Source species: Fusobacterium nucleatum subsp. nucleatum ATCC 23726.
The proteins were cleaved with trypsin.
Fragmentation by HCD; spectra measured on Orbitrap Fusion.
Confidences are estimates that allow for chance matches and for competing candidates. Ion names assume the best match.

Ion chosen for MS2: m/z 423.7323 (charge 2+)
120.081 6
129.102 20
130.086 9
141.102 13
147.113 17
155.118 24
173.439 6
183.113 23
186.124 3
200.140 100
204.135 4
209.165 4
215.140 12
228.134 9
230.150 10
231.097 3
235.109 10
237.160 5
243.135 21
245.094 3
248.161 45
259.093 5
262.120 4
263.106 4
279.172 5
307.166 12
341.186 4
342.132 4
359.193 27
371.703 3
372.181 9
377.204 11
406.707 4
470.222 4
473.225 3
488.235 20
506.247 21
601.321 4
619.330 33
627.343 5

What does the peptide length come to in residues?
7 residues long.

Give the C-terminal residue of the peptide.
Lysine (K)

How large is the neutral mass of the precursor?
845.450 Da, where the mass equals 2 times (m/z − 1.00728).

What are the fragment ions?
147.11,y1
248.16,y2
377.20,y3
506.25,y4
619.33,y5
228.13,b2
129.10,y1-H2O
130.09,y1-NH3
230.15,y2-H2O
359.19,y3-H2O
488.24,y4-H2O
601.32,y5-H2O
200.14,a2
215.14,internal-LE-CO
231.10,internal-ET
243.14,internal-LE
259.09,internal-EE
473.23,internal-LEET

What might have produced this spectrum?
  NILEETK, probability 99%

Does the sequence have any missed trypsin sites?
Count: 0.

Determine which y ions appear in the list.
y1, y2, y3, y4 and y5.

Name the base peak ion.
It is a2 at m/z 200.140: the first 2 residues (NI), charge 1+, minus CO.

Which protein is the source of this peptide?
Acetyl-CoA C-acetyltransferase (atoB, D5RE94), residues 36 to 42.